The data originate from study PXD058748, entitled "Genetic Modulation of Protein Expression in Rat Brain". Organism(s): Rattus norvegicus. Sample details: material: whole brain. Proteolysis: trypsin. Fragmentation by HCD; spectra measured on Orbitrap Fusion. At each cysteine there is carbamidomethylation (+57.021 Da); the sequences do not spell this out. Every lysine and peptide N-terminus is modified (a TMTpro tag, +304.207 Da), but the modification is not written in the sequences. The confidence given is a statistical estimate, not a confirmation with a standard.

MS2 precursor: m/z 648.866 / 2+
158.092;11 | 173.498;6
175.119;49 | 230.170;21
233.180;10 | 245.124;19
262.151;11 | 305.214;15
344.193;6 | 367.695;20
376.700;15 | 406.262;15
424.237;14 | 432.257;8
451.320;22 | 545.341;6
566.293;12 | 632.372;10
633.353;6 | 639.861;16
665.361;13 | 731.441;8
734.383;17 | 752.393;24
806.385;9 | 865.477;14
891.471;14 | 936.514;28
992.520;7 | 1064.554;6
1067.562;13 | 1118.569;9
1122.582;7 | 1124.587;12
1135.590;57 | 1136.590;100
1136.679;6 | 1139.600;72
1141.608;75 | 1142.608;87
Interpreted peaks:
mz,ion
158.092,y1-NH3
175.119,y1
245.124,y2-NH3
262.151,y2
305.214,tag ion
344.193,y3-NH3
406.262,b1
432.257,y4
545.341,y5
566.293,b2
632.372,y6
639.861,precursor-H2O 2+
665.361,b3
731.441,y7
734.383,b4-H2O
752.393,b4
865.477,b5
891.471,y8
936.514,b6
Proposed peptide: TCVSLAVSR
Match confidence: firm, 99%
Runners-up: -
PTMs: only the fixed ones
Chemical formula: C48[13C]7H98N14[15N]2O17S
Source protein: AP-2 complex subunit alpha (Ap2a1, A0A8I6A4J2)
Protein's organism: Rattus norvegicus
Neutral mass: 1295.717 Da
Order not shown by the fragments: none